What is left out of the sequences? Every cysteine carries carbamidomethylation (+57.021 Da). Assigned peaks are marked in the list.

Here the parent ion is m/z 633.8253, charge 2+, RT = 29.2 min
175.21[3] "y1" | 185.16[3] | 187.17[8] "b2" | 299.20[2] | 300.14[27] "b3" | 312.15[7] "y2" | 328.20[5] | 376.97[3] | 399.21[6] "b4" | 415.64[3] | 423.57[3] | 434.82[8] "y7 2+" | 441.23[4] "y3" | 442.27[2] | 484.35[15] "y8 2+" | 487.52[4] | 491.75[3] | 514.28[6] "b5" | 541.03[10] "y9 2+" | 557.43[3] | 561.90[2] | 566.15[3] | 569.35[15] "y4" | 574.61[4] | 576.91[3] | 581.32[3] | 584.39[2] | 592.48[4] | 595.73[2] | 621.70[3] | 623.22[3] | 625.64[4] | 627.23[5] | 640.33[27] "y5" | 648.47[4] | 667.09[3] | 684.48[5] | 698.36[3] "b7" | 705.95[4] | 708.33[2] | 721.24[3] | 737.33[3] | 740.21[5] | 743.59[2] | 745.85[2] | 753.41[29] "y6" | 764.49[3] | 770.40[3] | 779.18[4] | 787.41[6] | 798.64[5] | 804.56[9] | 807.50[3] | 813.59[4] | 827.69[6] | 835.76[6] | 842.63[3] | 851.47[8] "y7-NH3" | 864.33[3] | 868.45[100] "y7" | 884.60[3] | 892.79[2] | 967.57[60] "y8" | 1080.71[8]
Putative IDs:
1) DALVDLAQEHR | confident, 99%
PTMs: none; Chemical formula: C53H87N17O19; Calculated monoisotopic mass: 1265.6364 Da; Precursor mass error: -0.3 ppm; Bonds covered: 9 of 10; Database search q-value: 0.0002; Residues whose order the peaks leave open: D1-A2

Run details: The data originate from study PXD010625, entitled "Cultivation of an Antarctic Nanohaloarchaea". Sample conditions: run type: fraction series; organism: Candidatus Nanohaloarchaeum antarcticus with Halorubrum lacusprofundi (enrichment co-culture); material: cells (whole cell protein extract); extract: SDS-PAGE gel slice, in-gel trypsin digest; fraction: gel slice 52-95 kDa. Digestion enzyme: trypsin. Spectra were acquired on Orbitrap Fusion Lumos. Fragment m/z values are accurate only to about 0.5.